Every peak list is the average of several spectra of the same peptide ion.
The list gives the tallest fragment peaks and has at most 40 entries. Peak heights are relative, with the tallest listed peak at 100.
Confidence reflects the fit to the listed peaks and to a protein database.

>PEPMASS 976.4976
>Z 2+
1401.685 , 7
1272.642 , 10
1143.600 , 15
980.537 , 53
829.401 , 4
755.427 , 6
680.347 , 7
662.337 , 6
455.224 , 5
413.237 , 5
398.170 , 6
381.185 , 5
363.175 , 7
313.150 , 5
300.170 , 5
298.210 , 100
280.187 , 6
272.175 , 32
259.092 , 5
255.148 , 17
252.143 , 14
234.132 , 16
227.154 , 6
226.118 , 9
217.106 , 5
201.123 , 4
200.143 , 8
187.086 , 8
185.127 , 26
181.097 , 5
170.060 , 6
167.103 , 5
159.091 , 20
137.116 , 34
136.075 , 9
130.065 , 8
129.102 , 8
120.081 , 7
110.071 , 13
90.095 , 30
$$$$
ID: WIDK[Label:13C(6)15N(2)]EEYPQSAAIDLR[Label:13C(6)15N(4)] (secure, 99%)
Mods: a heavy SILAC label on K4 and a heavy SILAC label on R16; Molecular formula: C75[13C]12H132N16[15N]6O28; Backbone bonds with an ion: 9 of 15
What each peak is: 298.21 is y2, 980.54 is y9, 272.18 is a2, 185.13 is y1, 159.09 is immonium W, 1143.60 is y10, 252.14 is int. DK[Label:13C(6)15N(2)], 1272.64 is y11, 136.08 is immonium Y, 226.12 is int. PQ, 363.18 is int. DK[Label:13C(6)15N(2)]E-H2O, 1401.69 is y12, 680.35 is b5, 755.43 is y7, 662.34 is b5-H2O, 381.19 is int. DK[Label:13C(6)15N(2)]E, 313.15 is int. PQS, 455.22 is int. PQSAA, 413.24 is y3, 259.09 is int. EE, 300.17 is b2

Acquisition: In terms of species, the sample is from Escherichia coli. Ions fragmented via HCD.